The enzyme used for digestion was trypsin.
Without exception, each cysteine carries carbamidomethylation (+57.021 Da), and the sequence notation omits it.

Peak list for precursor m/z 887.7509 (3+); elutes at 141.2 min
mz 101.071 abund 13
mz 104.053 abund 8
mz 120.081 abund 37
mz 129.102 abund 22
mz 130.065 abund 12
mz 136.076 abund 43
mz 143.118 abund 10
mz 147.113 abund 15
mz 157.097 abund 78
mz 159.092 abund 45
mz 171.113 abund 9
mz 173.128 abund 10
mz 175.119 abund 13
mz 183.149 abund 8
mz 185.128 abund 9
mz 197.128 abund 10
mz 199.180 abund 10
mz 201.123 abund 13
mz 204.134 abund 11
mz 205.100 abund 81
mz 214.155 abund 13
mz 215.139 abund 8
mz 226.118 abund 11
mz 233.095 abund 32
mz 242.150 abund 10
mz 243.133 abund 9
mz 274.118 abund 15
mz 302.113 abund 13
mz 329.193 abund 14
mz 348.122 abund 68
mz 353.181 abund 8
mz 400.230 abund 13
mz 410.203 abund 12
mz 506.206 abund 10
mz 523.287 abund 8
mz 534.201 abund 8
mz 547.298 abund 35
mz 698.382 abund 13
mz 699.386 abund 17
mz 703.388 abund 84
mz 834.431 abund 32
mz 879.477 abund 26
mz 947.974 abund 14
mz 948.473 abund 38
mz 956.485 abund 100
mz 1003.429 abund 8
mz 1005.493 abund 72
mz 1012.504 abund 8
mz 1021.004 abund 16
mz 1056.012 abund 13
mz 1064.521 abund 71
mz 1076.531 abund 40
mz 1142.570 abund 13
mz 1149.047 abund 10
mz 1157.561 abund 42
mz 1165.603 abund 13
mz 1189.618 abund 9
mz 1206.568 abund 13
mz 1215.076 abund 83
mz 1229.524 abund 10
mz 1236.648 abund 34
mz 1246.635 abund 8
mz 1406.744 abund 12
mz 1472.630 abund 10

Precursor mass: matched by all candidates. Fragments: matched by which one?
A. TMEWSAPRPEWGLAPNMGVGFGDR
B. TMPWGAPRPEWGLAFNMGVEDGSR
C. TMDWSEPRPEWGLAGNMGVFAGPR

Candidate C: TMDWSEPRPEWGLAGNMGVFAGPR. Matched b and y fragment ions: 4 for A, 3 for B and 22 for C.

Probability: 0.99
Fragment assignments: y1 +R at 175.119; y3 +GP at 329.193; y4 +A at 400.230; y5 +F at 547.298; y7 +GV at 703.388; y8 +M at 834.431; y9 +N at 948.473; y10 +G at 1005.493; y11 +A at 1076.531; y12 +L at 1189.618; y13 +G at 1246.635; y18++ at 956.485; y19++ +E at 1021.004; y20++ +S at 1064.521; y21++ +W at 1157.561; y22++ +D at 1215.076; b2 +TM at 233.095; b3 +D at 348.122; b4 +W at 534.201; b8 at 1003.429; b10 +PE at 1229.524; b12 +WG at 1472.630; y18-NH3++ at 947.974; y20-NH3++ at 1056.012; y21-NH3++ at 1149.047; y22-NH3++ at 1206.568; a2 at 205.100; a4 at 506.206; GV-CO internal at 129.102; GL-CO internal at 143.118; GV internal at 157.097; GL internal at 171.113; LA internal at 185.128; AGP internal at 226.118; GLA internal at 242.150; WS internal at 274.118; DW internal at 302.113; M immonium at 104.053; F immonium at 120.081; W immonium at 159.092